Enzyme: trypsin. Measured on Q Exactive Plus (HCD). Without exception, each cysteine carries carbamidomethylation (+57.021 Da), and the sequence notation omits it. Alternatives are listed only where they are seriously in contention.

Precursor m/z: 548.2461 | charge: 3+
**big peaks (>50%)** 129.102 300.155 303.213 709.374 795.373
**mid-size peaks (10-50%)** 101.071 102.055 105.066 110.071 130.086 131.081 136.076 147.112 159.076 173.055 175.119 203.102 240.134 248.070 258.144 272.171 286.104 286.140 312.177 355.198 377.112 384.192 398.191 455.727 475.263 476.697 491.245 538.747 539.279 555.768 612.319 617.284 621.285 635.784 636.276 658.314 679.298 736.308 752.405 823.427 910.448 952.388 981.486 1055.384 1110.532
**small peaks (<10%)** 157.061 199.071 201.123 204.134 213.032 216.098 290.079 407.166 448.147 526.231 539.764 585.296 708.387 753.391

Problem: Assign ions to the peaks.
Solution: y1 +R at 175.119, y2 +K at 303.213, y4 +GN[+0.9840] at 475.263, y5 +H at 612.319, y6 +P at 709.374, y7 +N at 823.427, y8 +S at 910.448, y8^2+ at 455.727, y9 +A at 981.486, y9^2+ at 491.245, y10 +E at 1110.532, y10^2+ at 555.768, y11^2+ +C at 635.784, y12^2+ +S at 679.298, b2 +DG at 173.055, b3 +I at 286.140, a3 at 258.144, internal SCE at 377.112, internal PHGN[+0.9840] at 407.166, internal SCEA at 448.147, E immonium at 102.055, H immonium at 110.071

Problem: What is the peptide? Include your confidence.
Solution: DGISCEASNPHGN[+0.9840]KR (almost certain, 99%)